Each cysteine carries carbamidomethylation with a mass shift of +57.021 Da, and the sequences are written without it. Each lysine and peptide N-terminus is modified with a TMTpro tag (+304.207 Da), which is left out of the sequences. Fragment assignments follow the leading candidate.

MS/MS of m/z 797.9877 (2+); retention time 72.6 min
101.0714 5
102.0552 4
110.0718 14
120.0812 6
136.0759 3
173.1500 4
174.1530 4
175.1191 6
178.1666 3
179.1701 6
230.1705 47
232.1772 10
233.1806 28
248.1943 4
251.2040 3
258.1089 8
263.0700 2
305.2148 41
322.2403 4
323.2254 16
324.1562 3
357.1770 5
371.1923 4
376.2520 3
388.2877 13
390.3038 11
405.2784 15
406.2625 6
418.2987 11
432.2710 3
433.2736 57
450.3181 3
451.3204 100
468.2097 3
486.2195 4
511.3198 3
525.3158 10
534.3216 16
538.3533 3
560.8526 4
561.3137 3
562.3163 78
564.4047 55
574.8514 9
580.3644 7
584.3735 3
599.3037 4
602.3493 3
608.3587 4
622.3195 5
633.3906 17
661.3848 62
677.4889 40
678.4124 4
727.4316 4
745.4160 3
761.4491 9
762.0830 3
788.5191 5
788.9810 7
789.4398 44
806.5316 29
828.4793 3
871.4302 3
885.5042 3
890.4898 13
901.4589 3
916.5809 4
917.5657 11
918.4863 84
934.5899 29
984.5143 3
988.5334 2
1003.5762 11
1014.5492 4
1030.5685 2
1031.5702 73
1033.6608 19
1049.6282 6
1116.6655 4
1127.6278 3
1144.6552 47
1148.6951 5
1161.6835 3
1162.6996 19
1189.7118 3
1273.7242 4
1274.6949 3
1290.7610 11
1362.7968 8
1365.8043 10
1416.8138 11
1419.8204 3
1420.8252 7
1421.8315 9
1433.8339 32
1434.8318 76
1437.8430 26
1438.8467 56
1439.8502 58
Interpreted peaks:
451.32 → y1 +K
564.40 → y2 +L
677.49 → y3 +L
806.53 → y4 +E
934.59 → y5 +Q
1033.66 → y6 +V
1162.70 → y7 +E
433.27 → b1 +Q
562.32 → b2 +E
661.38 → b3 +V
789.44 → b4 +Q
918.49 → b5 +E
1031.57 → b6 +L
1144.66 → b7 +L
788.52 → y4-H2O
916.58 → y5-H2O
917.57 → y5-NH3
901.46 → b5-NH3
1014.55 → b6-NH3
1127.63 → b7-NH3
405.28 → a1
534.32 → a2
633.39 → a3
761.45 → a4
890.49 → a5
1003.58 → a6
1116.67 → a7
788.98 → prec-H2O++
258.11 → QE internal
357.18 → EVQ internal
371.19 → QEL internal
486.22 → EVQE internal
101.07 → imm Q
102.06 → imm E
305.21 → intact tag
Best match: QEVQELLK
Probability: 99%
Mods: only the fixed ones; Molecular formula: C59[13C]14H125N13[15N]4O21; Explained intensity: 59%; Backbone bonds with an ion: 7 of 7; Order not fixed by the main ion series: none

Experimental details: Sample conditions: organism: Homo sapiens; influenza A virus; strain: A549; material: cells; fraction: F14. Digestion was done with trypsin. Fragmentation type: HCD.